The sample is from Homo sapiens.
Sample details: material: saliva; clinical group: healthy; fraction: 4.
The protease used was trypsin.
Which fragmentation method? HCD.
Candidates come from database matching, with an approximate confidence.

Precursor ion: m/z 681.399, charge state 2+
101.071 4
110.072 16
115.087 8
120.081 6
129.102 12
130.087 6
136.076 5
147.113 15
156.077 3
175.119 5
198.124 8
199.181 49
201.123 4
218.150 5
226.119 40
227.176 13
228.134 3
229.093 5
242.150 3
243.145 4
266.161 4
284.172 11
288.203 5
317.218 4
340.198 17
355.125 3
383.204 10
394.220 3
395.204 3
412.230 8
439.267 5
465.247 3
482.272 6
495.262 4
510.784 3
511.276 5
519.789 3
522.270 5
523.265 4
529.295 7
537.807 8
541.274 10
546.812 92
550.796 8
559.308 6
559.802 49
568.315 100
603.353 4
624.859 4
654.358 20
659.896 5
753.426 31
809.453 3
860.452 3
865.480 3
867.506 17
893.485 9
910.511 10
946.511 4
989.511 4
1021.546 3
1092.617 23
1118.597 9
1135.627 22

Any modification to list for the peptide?
Yes; citrullination on R5.

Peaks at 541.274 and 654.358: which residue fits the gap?
It works out to 113.084, which fits leucine or isoleucine (L/I) (residue mass 113.084).

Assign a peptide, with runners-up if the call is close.
LLPQR(+0.98)VLEQHK (98%)

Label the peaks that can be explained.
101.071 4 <imm. Q>
110.072 16 <imm. H>
115.087 8 <unknown>
120.081 6 <unknown>
129.102 12 <y1-H2O>
130.087 6 <y1-NH3>
136.076 5 <unknown>
147.113 15 <y1>
156.077 3 <unknown>
175.119 5 <unknown>
198.124 8 <internal PQ-CO>
199.181 49 <a2>
201.123 4 <unknown>
218.150 5 <unknown>
226.119 40 <internal PQ>
227.176 13 <b2>
228.134 3 <unknown>
229.093 5 <unknown>
242.150 3 <unknown>
243.145 4 <unknown>
266.161 4 <y2-H2O>
284.172 11 <y2>
288.203 5 <unknown>
317.218 4 <unknown>
340.198 17 <unknown>
355.125 3 <unknown>
383.204 10 <internal PQR(+0.98)>
394.220 3 <y3-H2O>
395.204 3 <y3-NH3>
412.230 8 <y3>
439.267 5 <unknown>
465.247 3 <unknown>
482.272 6 <internal PQR(+0.98)V>
495.262 4 <unknown>
510.784 3 <y8-H2O^2+>
511.276 5 <y8-NH3^2+>
519.789 3 <y8^2+>
522.270 5 <unknown>
523.265 4 <y4-H2O>
529.295 7 <unknown>
537.807 8 <unknown>
541.274 10 <y4>
546.812 92 <unknown>
550.796 8 <unknown>
559.308 6 <y9-H2O^2+>
559.802 49 <y9-NH3^2+>
568.315 100 <y9^2+>
603.353 4 <unknown>
624.859 4 <y10^2+>
654.358 20 <y5>
659.896 5 <unknown>
753.426 31 <y6>
809.453 3 <unknown>
860.452 3 <unknown>
865.480 3 <unknown>
867.506 17 <unknown>
893.485 9 <y7-NH3>
910.511 10 <y7>
946.511 4 <unknown>
989.511 4 <unknown>
1021.546 3 <y8-NH3>
1092.617 23 <unknown>
1118.597 9 <y9-NH3>
1135.627 22 <y9>

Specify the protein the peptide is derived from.
Moesin (MSN, P26038), residues 152 to 162 (shared; other genes: 1).

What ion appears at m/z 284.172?
That's y2 at m/z 284.172, in other words the last 2 residues (HK), charge 1+.